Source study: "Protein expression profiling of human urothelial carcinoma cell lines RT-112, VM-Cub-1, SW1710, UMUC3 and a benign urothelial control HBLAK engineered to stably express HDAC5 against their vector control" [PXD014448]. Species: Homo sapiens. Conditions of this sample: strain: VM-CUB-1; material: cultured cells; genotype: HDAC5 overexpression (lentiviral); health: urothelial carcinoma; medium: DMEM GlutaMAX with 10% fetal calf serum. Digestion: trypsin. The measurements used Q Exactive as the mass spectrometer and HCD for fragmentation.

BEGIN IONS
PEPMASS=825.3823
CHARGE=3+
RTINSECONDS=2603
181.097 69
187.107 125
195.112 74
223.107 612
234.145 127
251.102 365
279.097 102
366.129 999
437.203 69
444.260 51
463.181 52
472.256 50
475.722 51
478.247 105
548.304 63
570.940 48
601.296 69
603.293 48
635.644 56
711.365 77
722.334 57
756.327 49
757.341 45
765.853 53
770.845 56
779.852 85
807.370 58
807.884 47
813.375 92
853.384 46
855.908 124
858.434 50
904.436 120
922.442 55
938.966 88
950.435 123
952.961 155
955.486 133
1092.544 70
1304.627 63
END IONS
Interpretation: SYDVPPPPM[+57.0215]EPDHPFYSNISK
Est. probability: 0.30
Other contenders: SYDVPPPPME[+57.0215]PDHPFYSNISK, 0.05
Observed mass: 2473.125 Da
Annotated peaks for the first candidate:
internal-PP	195.112
a2	223.107
y2	234.145
b2	251.102
internal-YD	279.097
b3	366.129
y8++	478.247
y5	548.304
y6	711.365
y7	858.434
y8	955.486
y9	1092.544
y11	1304.627